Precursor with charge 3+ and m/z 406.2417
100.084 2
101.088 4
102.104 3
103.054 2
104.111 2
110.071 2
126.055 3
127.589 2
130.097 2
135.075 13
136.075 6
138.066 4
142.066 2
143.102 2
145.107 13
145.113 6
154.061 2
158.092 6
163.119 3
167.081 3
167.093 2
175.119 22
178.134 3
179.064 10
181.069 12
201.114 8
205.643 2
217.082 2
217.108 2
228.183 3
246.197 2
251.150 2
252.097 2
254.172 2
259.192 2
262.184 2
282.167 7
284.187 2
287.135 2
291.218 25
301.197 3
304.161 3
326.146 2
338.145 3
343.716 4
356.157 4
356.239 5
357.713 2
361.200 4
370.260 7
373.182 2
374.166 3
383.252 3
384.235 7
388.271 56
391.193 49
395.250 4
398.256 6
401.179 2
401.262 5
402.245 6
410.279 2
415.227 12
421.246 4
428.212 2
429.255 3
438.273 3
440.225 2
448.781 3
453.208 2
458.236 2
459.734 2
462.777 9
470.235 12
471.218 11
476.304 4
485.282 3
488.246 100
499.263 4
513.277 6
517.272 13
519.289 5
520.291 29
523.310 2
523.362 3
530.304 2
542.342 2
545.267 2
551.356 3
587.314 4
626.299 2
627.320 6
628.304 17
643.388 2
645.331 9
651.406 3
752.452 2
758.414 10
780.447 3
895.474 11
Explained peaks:
388.271 y2
291.218 y1
415.227 b5++
370.260 y2-H2O
136.075 Imm-Y
421.246 b2-NH3
485.282 y3-H2O
438.273 b2
523.362 a3
551.356 b3
110.071 Imm-H
357.713 b4++
410.279 a2
Candidate: [iTRAQ4plex]-RHLYDPK[iTRAQ4plex] (0.98)
Modified residues: an iTRAQ 4-plex tag on the N-terminus and an iTRAQ 4-plex tag on K7
Monoisotopic mass: 1215.6968 Da
Precursor error: +5.3 ppm
Explained intensity: 19%
Bonds covered: 5 of 6
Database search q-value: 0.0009
Neutral mass: 1215.703 Da

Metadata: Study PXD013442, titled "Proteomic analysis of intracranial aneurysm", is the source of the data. Taxon: Homo sapiens. Cleavage enzyme: trypsin. Spectra were acquired by HCD fragmentation; the instrument was LTQ Orbitrap.